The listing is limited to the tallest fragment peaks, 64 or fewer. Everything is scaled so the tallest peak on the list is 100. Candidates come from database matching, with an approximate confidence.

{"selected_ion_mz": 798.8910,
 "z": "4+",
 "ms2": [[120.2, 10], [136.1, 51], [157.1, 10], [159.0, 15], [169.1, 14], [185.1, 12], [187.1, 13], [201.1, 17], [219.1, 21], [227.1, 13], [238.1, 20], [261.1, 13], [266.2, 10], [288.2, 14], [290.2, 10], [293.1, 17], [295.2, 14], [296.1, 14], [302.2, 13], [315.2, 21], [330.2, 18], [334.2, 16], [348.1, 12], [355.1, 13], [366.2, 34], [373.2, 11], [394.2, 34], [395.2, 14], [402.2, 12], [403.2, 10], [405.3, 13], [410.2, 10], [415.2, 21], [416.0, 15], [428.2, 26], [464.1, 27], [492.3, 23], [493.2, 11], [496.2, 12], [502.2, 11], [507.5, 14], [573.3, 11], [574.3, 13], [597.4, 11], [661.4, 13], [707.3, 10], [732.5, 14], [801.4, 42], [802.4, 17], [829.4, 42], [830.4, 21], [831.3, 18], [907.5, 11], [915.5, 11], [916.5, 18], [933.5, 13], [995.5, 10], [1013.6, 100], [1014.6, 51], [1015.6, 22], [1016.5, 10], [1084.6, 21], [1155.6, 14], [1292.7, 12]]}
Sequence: GAS(ph)PVPESSLTADLLSVDAFAAPSPASTASPAK - 50% or GASPVPES(ph)SLTADLLSVDAFAAPSPASTASPAK - 20% or GASPVPESS(ph)LTADLLSVDAFAAPSPASTASPAK - 10% or GASPVPESSLT(ph)ADLLSVDAFAAPSPASTASPAK - 10%
Protein's organism: Mus musculus
Peaks accounted for (top candidate):
y11	1013.6
y11 isotope	1014.6
y9	829.4
b5-H3PO4	394.2
b5	492.3
y9 isotope	830.4
y12	1084.6
y3	315.2
y10	916.5
b3	296.1
y8	732.5
y11++	507.5
y13	1155.6
b4-H3PO4	295.2
y7	661.4
y6	574.3
y4	402.2
b13	1292.7
b10-H3PO4	907.5
F immonium	120.2
b8-H3PO4	707.3
y11-H2O	995.5

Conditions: organism=Mus musculus. The data come from Orbitrap Fusion Lumos. Fragment masses are of low resolution, good to about 0.5 m/z.